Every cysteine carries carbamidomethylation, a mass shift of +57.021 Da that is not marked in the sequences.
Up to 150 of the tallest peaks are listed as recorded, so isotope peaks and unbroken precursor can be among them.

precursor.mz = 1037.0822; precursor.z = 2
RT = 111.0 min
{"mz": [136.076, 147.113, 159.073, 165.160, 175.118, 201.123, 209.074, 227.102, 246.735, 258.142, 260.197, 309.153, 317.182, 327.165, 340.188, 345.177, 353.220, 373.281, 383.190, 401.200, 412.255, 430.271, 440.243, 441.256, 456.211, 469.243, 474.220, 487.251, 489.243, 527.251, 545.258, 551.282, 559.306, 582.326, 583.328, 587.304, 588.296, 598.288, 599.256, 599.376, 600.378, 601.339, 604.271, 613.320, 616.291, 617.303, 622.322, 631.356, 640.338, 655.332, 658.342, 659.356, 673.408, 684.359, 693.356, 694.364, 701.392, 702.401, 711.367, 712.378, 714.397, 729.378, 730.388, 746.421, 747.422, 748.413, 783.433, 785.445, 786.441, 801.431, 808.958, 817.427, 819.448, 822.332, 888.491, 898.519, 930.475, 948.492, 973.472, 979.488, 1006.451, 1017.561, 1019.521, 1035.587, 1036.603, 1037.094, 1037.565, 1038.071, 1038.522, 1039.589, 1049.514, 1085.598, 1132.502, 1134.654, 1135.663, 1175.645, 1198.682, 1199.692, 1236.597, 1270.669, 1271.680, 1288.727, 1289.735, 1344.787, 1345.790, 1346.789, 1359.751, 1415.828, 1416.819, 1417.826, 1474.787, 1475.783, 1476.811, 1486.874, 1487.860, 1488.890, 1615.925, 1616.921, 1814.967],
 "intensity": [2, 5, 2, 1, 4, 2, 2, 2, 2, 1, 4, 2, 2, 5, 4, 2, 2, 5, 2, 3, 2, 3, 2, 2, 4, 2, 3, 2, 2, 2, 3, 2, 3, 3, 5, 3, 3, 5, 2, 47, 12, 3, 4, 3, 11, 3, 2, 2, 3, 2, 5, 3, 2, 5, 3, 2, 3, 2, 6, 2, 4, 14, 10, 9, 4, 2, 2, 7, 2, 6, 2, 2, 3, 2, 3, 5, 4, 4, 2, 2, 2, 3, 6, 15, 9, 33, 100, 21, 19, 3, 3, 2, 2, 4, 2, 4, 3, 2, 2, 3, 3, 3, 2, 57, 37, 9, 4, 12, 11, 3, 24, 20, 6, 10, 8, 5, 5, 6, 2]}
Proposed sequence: IGSSLEAAPLVHIADPELLK (98%)
Modified residues: none
Molecular formula: C94H157N23O29
Precursor error: -0.9 ppm
Matched intensity: 44%
Cleavages seen: 13 of 19
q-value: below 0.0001
Matched peaks:
y12 1344.787
y5 599.376
y12 M+1 1345.790
b15 1474.787
b15 M+1 1475.783
b8 729.378
y5 M+1 600.378
y13 1415.828
y13 M+1 1416.819
y14 1486.874
y12 M+2 1346.789
y7 785.445
b8-H2O 711.367
b7 658.342
y8 898.519
b4-H2O 327.165
y1 147.113
y3 373.281
y2 260.197
PEL internal 340.188
y10 1134.654
y6 714.397
b12 1175.645
b14 1359.751
b7-H2O 640.338
b6 587.304
a6 559.306
b13 1288.727
y13 M+2 1417.826
b13 M+1 1289.735
b4 345.177
PE internal 227.102
y10 M+1 1135.663
SL internal 201.123
a4 317.182
AAPL internal 353.220
b3 258.142

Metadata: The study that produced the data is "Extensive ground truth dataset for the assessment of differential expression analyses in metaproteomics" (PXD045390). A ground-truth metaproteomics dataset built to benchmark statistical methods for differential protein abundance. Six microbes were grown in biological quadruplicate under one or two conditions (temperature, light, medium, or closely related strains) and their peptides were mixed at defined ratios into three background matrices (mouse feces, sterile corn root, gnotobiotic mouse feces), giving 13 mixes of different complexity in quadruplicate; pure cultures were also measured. Digestion was done with trypsin. Mass spectrometer Orbitrap Exploris 480, fragmentation HCD.